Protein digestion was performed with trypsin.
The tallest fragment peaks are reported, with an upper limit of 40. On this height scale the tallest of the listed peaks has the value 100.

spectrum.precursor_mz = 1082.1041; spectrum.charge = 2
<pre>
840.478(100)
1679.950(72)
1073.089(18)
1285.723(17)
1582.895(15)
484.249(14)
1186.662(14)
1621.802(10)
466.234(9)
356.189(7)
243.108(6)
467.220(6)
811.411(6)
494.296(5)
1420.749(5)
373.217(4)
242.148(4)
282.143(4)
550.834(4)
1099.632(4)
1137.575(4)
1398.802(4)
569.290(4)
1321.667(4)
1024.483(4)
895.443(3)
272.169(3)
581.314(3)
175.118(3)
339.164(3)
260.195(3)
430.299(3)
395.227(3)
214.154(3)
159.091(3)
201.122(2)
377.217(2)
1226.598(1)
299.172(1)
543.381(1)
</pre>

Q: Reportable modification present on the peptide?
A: Negative.

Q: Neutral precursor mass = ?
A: 2162.194 Da, obtained as 2 × (m/z − 1.00728).

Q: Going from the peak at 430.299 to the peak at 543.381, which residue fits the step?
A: The separation is 113.082, consistent with leucine or isoleucine (L/I) at residue mass 113.084.

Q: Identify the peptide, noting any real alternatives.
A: QLGGQPPSIVSGAADEILAVLK - confident, 99%

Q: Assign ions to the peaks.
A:
y2: 260.195
y4: 430.299
y5: 543.381
y11: 1099.632
y12: 1186.662
y13: 1285.723
y14: 1398.802
y16: 1582.895
y17: 1679.950
y17++: 840.478
b2: 242.148
b3: 299.172
b4: 356.189
b5: 484.249
b3-NH3: 282.143
b4-NH3: 339.164
b5-H2O: 466.234
b5-NH3: 467.220
a2: 214.154
precursor-H2O++: 1073.089
SI internal: 201.122
GGQ internal: 243.108
PPSI internal: 395.227
PPSIV internal: 494.296

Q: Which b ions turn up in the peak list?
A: b2, b3, b4 and b5.

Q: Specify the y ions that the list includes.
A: y2, y4, y5, y11, y12, y13, y14, y16 and y17.

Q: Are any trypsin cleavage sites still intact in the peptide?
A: No, none.